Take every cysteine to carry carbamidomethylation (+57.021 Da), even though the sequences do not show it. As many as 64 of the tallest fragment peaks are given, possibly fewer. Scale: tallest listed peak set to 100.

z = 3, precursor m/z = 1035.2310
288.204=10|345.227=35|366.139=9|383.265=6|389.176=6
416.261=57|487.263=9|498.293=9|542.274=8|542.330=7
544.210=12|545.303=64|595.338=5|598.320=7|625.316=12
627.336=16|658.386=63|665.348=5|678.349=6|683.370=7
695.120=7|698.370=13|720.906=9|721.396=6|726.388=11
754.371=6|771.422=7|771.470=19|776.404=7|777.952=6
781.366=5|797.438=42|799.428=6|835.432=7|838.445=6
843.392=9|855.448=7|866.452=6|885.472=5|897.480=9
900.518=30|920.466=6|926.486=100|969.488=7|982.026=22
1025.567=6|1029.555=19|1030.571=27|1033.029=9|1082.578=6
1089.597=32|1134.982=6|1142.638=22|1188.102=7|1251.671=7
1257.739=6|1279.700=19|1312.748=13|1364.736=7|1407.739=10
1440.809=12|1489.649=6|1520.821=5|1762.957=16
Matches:
- AVVLDEGLEPDLIADIQGLLEELIEAGLR: 0.99
Mods: none | Elemental formula: C138H231N33O47 | Calculated monoisotopic mass: 3102.6700 Da | Observed mass: 3102.671 Da | Order not shown by the fragments: A1-L4, G7-L8, P10-I13, A14-I16, G18-L19, L28-R29
Peak identities:
288.204=10 y2|345.227=35 y3|366.139=9 ?|383.265=6 b4|389.176=6 ?
416.261=57 y4|487.263=9 ?|498.293=9 b5|542.274=8 ?|542.330=7 ?
544.210=12 ?|545.303=64 y5|595.338=5 ?|598.320=7 ?|625.316=12 PDLIAD internal
627.336=16 b6|658.386=63 y6|665.348=5 ?|678.349=6 ?|683.370=7 ?
695.120=7 ?|698.370=13 ?|720.906=9 y13^2+|721.396=6 ?|726.388=11 ?
754.371=6 ?|771.422=7 ?|771.470=19 y7|776.404=7 ?|777.952=6 ?
781.366=5 ?|797.438=42 b8|799.428=6 ?|835.432=7 ?|838.445=6 ?
843.392=9 ?|855.448=7 ?|866.452=6 ?|885.472=5 ?|897.480=9 ?
900.518=30 y8|920.466=6 ?|926.486=100 b9|969.488=7 ?|982.026=22 ?
1025.567=6 ?|1029.555=19 y9|1030.571=27 ?|1033.029=9 ?|1082.578=6 ?
1089.597=32 y20^2+|1134.982=6 ?|1142.638=22 y10|1188.102=7 ?|1251.671=7 ?
1257.739=6 ?|1279.700=19 ?|1312.748=13 y12|1364.736=7 b13|1407.739=10 ?
1440.809=12 y13|1489.649=6 ?|1520.821=5 ?|1762.957=16 ?

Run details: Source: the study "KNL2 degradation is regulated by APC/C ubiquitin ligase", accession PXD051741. The sample derives from Arabidopsis thaliana. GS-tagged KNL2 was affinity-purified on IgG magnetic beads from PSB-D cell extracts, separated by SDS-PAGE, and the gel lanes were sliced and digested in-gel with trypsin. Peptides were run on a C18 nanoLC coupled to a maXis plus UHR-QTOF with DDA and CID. The sample: extract: IgG bead affinity purification, in-gel tryptic digest. Protein digestion was performed with trypsin. Spectra were acquired on maXis.